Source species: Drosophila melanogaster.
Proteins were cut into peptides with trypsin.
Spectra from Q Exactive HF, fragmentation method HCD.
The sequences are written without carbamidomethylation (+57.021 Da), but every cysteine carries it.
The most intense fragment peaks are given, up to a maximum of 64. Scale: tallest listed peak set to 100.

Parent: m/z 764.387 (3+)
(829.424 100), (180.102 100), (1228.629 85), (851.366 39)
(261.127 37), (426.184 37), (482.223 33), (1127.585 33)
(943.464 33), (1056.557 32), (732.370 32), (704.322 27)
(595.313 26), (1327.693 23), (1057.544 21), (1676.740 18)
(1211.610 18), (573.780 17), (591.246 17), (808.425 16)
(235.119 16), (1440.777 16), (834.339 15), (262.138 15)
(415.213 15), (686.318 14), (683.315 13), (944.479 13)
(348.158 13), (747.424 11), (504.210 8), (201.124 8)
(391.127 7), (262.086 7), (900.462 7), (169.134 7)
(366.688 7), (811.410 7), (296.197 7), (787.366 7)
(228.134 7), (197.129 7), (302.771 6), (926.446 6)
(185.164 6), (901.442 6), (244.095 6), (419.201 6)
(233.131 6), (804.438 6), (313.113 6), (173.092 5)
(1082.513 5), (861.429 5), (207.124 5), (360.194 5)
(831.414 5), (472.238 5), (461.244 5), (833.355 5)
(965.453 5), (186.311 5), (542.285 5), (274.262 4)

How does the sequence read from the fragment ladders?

The precursor appears at m/z 764.387 with charge 3+; its neutral mass is 2290.139 Da.

Reading from the C-terminal end, the y series starts at water plus a proton (19.018):
y2 262.138: +243.120 = possibly D + K, or G + W, or R + S (order not shown)
y4 482.223: +220.085 = possibly G + Y (order not shown)
y5 595.313: +113.090 = L/I
y6 732.370: +137.057 = H
y7 829.424: +97.054 = P
y8 943.464: +114.040 = N
y9 1056.557: +113.093 = L/I
y10 1127.585: +71.028 = A
y11 1228.629: +101.044 = T
y12 1327.693: +99.064 = V
y13 1440.777: +113.084 = L/I
Step from the last y ion to MH+: 850.37 = a gap, not read here

b ions, from the N-terminus, starting at a proton (1.007):
b2 261.127: +260.120 = possibly L/I + M(+15.99), or P + Y (order not shown)
b4 504.210: +243.083 = possibly D + Q, or E + N, or G + W (order not shown)
b5 591.246: +87.036 = S
b6 704.322: +113.076 = L/I
b7 851.366: +147.044 = M(+15.99)

Putting the steps together: [260.120][243.083]SLM(ox)LVTALNPHL[220.085][243.120]. This is not a full sequence. Any L could be I.

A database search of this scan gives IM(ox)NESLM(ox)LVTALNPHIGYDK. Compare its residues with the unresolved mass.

- IM(ox): calculated 260.119, observed 260.120
- NE: calculated 243.086, observed 243.083
- GY: calculated 220.085, observed 220.085
- DK: calculated 243.122, observed 243.120
Whole peptide: calculated 2290.134 Da, measured 2290.139.

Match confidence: 99%
Fragment ions: 262.138 -> y2 | 482.223 -> y4 | 595.313 -> y5 | 732.370 -> y6 | 366.688 -> y6²⁺ | 829.424 -> y7 | 415.213 -> y7²⁺ | 943.464 -> y8 | 472.238 -> y8²⁺ | 1056.557 -> y9 | 1127.585 -> y10 | 1228.629 -> y11 | 1327.693 -> y12 | 1440.777 -> y13 | 261.127 -> b2 | 504.210 -> b4 | 591.246 -> b5 | 704.322 -> b6 | 851.366 -> b7 | 811.410 -> y7-H2O | 926.446 -> y8-NH3 | 1211.610 -> y11-NH3 | 197.129 -> b2-CH4SO | 686.318 -> b6-H2O | 787.366 -> b7-CH4SO | 833.355 -> b7-H2O | 834.339 -> b7-NH3 | 233.131 -> a2 | 173.092 -> TA internal | 201.124 -> SL internal | 207.124 -> PH-CO internal | 228.134 -> LN internal | 235.119 -> PH internal | 244.095 -> NE internal | 262.086 -> M(ox)N internal | 348.158 -> SLM(ox) internal | 360.194 -> M(ox)LV internal | 391.127 -> M(ox)NE internal | 461.244 -> SLM(ox)L internal | 683.315 -> PHIGYD internal